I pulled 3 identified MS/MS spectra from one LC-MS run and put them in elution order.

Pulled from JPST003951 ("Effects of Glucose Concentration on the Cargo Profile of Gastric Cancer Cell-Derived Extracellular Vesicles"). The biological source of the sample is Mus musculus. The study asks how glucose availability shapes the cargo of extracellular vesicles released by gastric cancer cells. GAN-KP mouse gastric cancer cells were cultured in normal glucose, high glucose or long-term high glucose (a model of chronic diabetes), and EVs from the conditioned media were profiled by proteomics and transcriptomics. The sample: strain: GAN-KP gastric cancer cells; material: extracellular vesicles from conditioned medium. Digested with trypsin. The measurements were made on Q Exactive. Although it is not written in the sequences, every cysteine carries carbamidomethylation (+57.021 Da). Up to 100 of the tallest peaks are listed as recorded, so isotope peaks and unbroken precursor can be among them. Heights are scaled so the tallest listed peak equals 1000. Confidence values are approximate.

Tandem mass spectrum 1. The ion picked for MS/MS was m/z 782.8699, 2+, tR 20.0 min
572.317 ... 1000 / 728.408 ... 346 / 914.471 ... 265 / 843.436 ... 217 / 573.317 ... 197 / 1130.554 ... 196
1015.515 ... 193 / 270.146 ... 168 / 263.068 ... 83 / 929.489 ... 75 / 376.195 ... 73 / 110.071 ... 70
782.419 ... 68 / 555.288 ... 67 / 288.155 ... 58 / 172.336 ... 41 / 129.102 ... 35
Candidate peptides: {"SSLM(ox)DTADGVPVNSR": "99%"}
Protein's organism: Mus musculus
Peak annotations:
572.317,y5
728.408,y7
914.471,y9
843.436,y8
573.317,y5 isotope
1130.554,y11
1015.515,y10
270.146,b3-H2O
263.068,int M(ox)D
376.195,y3
555.288,y5-NH3
288.155,b3

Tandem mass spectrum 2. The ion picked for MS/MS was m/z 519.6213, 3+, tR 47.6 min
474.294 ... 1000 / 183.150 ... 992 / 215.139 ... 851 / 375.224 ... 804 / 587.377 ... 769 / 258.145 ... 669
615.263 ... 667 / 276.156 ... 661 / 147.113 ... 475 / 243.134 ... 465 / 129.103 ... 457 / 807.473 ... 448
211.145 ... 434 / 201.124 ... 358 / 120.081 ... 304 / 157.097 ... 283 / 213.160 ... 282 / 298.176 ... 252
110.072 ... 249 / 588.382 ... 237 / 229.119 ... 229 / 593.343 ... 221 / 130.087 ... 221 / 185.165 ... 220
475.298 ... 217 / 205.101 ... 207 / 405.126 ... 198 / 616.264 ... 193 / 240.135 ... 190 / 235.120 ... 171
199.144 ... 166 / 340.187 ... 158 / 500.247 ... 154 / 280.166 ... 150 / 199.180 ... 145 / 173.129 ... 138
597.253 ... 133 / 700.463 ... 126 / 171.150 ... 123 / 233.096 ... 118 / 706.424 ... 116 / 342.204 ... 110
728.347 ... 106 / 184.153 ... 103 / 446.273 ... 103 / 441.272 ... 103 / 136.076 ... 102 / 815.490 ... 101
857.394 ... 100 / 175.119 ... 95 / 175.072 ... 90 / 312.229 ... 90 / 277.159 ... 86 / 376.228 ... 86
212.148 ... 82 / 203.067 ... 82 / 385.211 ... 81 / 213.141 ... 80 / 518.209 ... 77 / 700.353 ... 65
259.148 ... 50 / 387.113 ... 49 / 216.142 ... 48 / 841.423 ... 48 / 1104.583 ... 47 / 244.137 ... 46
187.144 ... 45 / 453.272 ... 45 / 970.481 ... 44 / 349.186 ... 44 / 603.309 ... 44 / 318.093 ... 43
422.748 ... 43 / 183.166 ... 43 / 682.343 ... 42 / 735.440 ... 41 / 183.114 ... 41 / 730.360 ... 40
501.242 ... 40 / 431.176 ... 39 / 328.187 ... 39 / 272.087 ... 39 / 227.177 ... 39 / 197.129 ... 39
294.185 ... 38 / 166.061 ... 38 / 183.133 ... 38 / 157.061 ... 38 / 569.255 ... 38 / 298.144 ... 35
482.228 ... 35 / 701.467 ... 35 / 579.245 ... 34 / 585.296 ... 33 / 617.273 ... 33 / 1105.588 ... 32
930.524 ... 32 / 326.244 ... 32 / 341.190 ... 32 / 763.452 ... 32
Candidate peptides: {"LEPISSDDLLVVEK": "99%"}
Protein's organism: Mus musculus
Peak annotations:
474.294,y4
215.139,a2
375.224,y3
587.377,y5
258.145,y2-H2O
615.263,int PISSDD
276.156,y2
147.113,y1
243.134,b2
129.103,y1-H2O
298.176,int PIS
588.382,y5 isotope
130.087,y1-NH3
475.298,y4 isotope
405.126,int SSDD
616.264,int PISSDD isotope
340.187,b3
280.166,int PIS-H2O
700.463,y6
342.204,int DLL
441.272,int DLLV
815.490,y7
857.394,b8
312.229,int LVV
277.159,y2 isotope
376.228,y3 isotope
385.211,int PISS
259.148,y2-H2O isotope
216.142,a2 isotope
1104.583,y10
244.137,b2 isotope
453.272,b4
970.481,b9
318.093,int SDD
431.176,int SDDL
328.187,int VVE
701.467,y6 isotope
1105.588,y10 isotope
930.524,y8
326.244,int LLV
341.190,b3 isotope

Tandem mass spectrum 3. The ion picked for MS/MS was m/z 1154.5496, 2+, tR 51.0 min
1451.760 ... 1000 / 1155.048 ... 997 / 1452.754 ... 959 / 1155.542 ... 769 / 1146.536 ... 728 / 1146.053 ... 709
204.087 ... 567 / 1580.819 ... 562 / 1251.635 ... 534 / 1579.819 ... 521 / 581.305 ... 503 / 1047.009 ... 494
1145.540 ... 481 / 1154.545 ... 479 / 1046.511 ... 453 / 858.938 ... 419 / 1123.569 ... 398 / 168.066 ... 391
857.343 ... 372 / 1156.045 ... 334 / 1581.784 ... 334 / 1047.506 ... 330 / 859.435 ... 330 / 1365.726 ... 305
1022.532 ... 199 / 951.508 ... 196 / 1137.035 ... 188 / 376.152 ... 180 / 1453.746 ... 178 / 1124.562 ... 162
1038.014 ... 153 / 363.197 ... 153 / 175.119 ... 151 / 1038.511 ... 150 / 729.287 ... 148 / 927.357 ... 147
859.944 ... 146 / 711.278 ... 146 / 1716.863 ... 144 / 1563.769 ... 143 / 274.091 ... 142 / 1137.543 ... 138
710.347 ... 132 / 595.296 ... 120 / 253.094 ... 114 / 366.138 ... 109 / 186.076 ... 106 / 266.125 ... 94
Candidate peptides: {"ESPYDHQSLQTALQEAFTSR": "99%"}
Protein's organism: Mus musculus
Peak annotations:
1451.760,y13
1155.048,parent 2+ isotope
1452.754,y13 isotope
1155.542,parent 2+ 2nd isotope
1580.819,y14 isotope
1251.635,y11
1579.819,y14
581.305,y5
1047.009,y18 2+ isotope
1145.540,parent-H2O 2+
1154.545,parent 2+
1046.511,y18 2+
858.938,y15 2+
1123.569,y10
857.343,b7
1156.045,parent 2+ 3rd isotope
1047.506,y18 2+ 2nd isotope
859.435,y15 2+ isotope
1022.532,y9
951.508,y8
376.152,int PYD
1453.746,y13 2nd isotope
1124.562,y10 isotope
1038.014,y18-NH3 2+
363.197,y3
175.119,y1
1038.511,y18-NH3 2+ isotope
729.287,b6
927.357,b8-NH3
711.278,b6-H2O
1716.863,y15
710.347,y6
253.094,int DH
266.125,int HQ